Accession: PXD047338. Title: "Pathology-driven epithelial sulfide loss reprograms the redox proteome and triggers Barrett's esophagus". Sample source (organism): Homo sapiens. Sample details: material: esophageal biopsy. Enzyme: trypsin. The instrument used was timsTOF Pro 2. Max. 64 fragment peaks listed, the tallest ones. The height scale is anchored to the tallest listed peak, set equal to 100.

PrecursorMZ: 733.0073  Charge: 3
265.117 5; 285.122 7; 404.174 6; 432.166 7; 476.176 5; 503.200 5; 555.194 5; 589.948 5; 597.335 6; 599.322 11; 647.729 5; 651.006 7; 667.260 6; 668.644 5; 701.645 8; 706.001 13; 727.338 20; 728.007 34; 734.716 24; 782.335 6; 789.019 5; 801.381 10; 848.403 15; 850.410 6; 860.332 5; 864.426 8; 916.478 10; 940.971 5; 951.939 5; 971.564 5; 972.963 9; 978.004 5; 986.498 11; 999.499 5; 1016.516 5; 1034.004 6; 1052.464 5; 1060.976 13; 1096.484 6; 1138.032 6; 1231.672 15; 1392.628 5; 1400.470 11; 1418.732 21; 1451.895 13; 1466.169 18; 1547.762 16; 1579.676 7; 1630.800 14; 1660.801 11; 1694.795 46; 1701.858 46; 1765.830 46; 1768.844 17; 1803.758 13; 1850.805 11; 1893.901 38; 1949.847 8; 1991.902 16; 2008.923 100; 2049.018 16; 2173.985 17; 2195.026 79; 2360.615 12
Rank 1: STNEAM[+15.9949]EWM[+15.9949]NNKLNLQNK
Probability correct: 0.90
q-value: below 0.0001 | Species: Homo sapiens | Order not shown by the fragments: S1-T2, N3-E4, W8-N10, N11-K18
Fragment ions:
b3-H2O: 285.122
a4: 404.174
b4: 432.166
y5-NH3: 599.322
precursor-NH3+++: 727.338
b13-H2O++: 782.335
y8: 971.564
y11: 1418.732
y12: 1547.762
y13-CH4SO: 1630.800
y13: 1694.795
y14: 1765.830
y16-NH3: 1991.902
y16: 2008.923